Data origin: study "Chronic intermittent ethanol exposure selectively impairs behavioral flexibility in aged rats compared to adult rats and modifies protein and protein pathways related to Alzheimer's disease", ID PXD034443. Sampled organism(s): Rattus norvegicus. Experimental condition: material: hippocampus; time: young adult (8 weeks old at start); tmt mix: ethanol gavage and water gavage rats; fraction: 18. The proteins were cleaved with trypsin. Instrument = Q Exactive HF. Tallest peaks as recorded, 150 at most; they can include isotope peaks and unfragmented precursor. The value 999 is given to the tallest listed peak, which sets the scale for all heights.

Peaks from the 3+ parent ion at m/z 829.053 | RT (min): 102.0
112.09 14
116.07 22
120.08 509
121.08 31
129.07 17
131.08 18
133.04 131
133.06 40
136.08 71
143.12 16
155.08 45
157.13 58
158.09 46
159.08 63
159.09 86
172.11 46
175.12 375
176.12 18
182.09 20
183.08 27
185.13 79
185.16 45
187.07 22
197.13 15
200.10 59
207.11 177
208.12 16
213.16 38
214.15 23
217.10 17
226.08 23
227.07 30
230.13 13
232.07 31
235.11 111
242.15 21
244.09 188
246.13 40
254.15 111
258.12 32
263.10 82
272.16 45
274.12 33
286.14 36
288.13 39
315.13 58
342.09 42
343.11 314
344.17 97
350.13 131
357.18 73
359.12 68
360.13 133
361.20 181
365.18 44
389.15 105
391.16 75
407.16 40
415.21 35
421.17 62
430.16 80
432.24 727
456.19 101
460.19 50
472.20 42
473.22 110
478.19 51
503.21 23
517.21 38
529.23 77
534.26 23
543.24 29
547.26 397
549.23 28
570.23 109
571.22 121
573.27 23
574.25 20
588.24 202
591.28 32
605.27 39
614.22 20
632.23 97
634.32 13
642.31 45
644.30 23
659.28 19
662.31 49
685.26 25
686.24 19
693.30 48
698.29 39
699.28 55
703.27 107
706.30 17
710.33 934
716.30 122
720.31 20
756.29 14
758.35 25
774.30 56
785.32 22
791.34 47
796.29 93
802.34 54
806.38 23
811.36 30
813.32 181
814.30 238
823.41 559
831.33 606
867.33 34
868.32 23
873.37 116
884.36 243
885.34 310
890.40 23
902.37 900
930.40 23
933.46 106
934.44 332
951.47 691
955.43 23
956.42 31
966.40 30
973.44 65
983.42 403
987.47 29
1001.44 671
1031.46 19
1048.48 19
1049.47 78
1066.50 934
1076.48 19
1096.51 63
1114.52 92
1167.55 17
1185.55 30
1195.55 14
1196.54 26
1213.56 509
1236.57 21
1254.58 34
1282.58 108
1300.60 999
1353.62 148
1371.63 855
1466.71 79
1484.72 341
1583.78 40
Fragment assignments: 1300.60 is y10 | 710.33 is y5 | 1066.50 is y8 | 902.37 is b8 | 1371.63 is y11 | 432.24 is y3 | 951.47 is y7 | 1001.44 is b9 | 831.33 is b7 | 823.41 is y6 | 120.08 is immonium F | 1213.56 is y9 | 983.42 is b9-H2O | 547.26 is y4 | 175.12 is y1 | 1484.72 is y12 | 934.44 is y7-NH3 | 343.11 is b3-NH3 | 885.34 is b8-NH3 | 884.36 is b8-H2O | 814.30 is b7-NH3 | 588.24 is b5 | 244.09 is internal DQ | 813.32 is b7-H2O | 361.20 is y2 | 207.11 is internal SF-CO | 1353.62 is y11-H2O | 360.13 is b3 | 133.04 is immonium C(cam) | 350.13 is internal SFD | 716.30 is b6 | 571.22 is b5-NH3 | 235.11 is internal SF | 254.15 is internal IAS-H2O | 473.22 is b4 | 570.23 is b5-H2O | 1282.58 is y10-H2O | 933.46 is y7-H2O | 389.15 is internal C[Carbamidomethyl]LD | 456.19 is b4-NH3 | 344.17 is y2-NH3 | 1114.52 is b10 | 159.09 is immonium W | 263.10 is internal FD | 430.16 is internal DQDA | 185.13 is internal IA | 1466.71 is y12-H2O | 1049.47 is y8-NH3 | 391.16 is internal FDQ | 357.18 is internal LDQ | 136.08 is immonium Y | 359.12 is internal DQD | 973.44 is a9 | 159.08 is internal AS | 1096.51 is b10-H2O | 421.17 is internal ASFD | 200.10 is b2 | 157.13 is internal IA-CO | 315.13 is internal QDA | 699.28 is b6-NH3 | 478.19 is internal SFDQ | 460.19 is internal AC[Carbamidomethyl]LD | 693.30 is y5-NH3 | 158.09 is y1-NH3 | 172.11 is a2 | 185.16 is internal VI-CO | 272.16 is internal IAS | 472.20 is internal LDQD | 1583.78 is y13 | 246.13 is internal C[Carbamidomethyl]L-CO | 698.29 is b6-H2O | 517.21 is internal C[Carbamidomethyl]LDQ | 213.16 is internal VI | 286.14 is internal DAV | 415.21 is y3-NH3 | 1254.58 is b12-H2O | 274.12 is internal C[Carbamidomethyl]L | 258.12 is internal AW | 232.07 is internal AC[Carbamidomethyl] | 121.08 is immonium F isotope | 1185.55 is b11 | 183.08 is b2-NH3 | 1196.54 is y9-NH3 | 214.15 is internal QL-CO | 806.38 is y6-NH3 | 187.07 is internal DA | 242.15 is internal QL | 182.09 is b2-H2O | 1048.48 is y8-H2O | 131.08 is internal AS-CO | 176.12 is y1 isotope | 217.10 is internal SF-H2O | 1167.55 is b11-H2O | 208.12 is internal SF-CO isotope | 112.09 is immonium R-NH3 | 1195.55 is y9-H2O | 230.13 is internal AW-CO
Plausible peptides:
1. QAC[Carbamidomethyl]LDQDAVIASFDQLYDAWR | 0.99
Elemental formula: C109H161N29O36S; Theoretical neutral mass: 2484.1380 Da; Explained intensity: 90%; Neutral mass: 2484.137 Da